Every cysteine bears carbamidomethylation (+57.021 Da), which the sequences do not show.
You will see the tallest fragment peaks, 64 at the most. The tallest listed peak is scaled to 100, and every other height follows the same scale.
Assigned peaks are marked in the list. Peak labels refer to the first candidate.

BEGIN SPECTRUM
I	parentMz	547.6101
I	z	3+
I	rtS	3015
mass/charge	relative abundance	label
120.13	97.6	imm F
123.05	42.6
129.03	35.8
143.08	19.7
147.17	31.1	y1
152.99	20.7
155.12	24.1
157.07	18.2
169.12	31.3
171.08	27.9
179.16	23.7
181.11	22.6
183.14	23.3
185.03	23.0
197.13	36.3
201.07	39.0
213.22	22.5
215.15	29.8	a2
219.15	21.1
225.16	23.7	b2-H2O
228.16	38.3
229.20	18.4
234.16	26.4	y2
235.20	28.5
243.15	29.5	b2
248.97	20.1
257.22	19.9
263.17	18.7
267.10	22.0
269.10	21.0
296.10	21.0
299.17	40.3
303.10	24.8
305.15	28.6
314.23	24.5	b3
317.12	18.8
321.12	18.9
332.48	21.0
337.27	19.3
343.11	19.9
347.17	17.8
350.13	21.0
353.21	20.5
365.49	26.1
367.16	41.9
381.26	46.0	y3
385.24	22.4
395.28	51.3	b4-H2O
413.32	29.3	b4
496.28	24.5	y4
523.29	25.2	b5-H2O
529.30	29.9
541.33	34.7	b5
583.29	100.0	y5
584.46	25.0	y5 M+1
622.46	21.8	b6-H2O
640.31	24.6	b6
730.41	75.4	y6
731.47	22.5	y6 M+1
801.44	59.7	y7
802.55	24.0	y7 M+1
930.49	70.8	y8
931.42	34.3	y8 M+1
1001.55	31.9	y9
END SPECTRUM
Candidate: ELAVQVAEAFSDFSK - very strong, 99%
Formula: C74H113N17O25; Calculated mass: 1639.8094 Da; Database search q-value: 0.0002; Neutral mass: 1639.808 Da; Order not shown by the fragments: E1-L2

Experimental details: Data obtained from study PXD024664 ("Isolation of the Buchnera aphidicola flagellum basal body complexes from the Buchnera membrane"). Organism of origin: Buchnera aphidicola str. APS (Acyrthosiphon pisum). Tests a procedure to isolate flagellum basal body complexes from the membrane of the aphid endosymbiont Buchnera aphidicola. Samples were taken at five successive purification steps (lysate, pH 10, first spin, third spin, final pellet) and analysed by proteomics to follow the enrichment of flagellum-related proteins. Conditions of this sample: strain: APS (symbiont of Acyrthosiphon pisum); material: Buchnera cells isolated from pea aphids; host: Acyrthosiphon pisum line LSR1, 4th instar. Digestion: trypsin. The mass spectrometer used for acquisition was Orbitrap Fusion. Fragments were measured at unit resolution, so match them within 0.5 m/z.